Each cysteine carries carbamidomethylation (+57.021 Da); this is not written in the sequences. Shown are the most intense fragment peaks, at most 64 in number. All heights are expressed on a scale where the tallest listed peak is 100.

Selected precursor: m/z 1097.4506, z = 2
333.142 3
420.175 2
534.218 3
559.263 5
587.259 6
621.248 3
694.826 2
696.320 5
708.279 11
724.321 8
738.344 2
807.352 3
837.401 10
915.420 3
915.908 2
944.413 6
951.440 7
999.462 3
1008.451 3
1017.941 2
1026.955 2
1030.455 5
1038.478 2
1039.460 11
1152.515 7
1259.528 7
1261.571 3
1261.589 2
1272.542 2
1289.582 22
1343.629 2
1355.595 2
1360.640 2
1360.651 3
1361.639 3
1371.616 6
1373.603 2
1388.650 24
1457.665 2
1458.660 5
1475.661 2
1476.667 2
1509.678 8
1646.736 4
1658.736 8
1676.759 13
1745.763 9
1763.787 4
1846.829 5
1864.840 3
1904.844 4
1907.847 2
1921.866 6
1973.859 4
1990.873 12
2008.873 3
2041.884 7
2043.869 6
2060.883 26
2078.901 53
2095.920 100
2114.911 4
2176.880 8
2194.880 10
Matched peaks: 1388.650 = b12; 1289.582 = b11; 1676.759 = b15; 1990.873 = b19-H2O; 708.279 = y8-H3PO4; 837.401 = b7; 1745.763 = b16-H2O; 724.321 = b6; 1509.678 = y15-H3PO4; 1658.736 = b15-H2O; 1259.528 = y13-H3PO4; 951.440 = b8; 1152.515 = b10; 587.259 = b5; 1371.616 = b12-NH3; 944.413 = y10-H3PO4; 1921.866 = b18; 559.263 = a5; 1846.829 = b17-H2O; 696.320 = a6; 1458.660 = b13-NH3; 1763.787 = b16; 1904.844 = b18-NH3; 1646.736 = y16-H3PO4; 807.352 = y9-H3PO4; 621.248 = y7-H3PO4; 534.218 = y6-H3PO4; 1864.840 = b17; 333.142 = y4-H3PO4; 1360.651 = a12; 2008.873 = b19; 1261.589 = a11; 694.826 = b12++; 420.175 = y5-H3PO4; 1457.665 = b13-H2O; 1038.478 = b9; 1907.847 = y18-H3PO4; 1272.542 = b11-NH3; 738.344 = b13++
Candidate: TSFNHHINSNHVSSNSTGSS(ph) (0.60); or TSFNHHINSNHVSSNSTGS(ph)S (0.35)
Protein's organism: Homo sapiens
Observed mass: 2192.887 Da

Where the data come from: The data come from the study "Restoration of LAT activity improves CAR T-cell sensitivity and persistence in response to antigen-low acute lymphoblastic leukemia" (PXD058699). Biological source: Homo sapiens. Proteolysis: trypsin. The mass spectrometer used for acquisition was Q Exactive HF-X. Where isotope peaks gave a fragment's charge, it was converted to its singly charged m/z.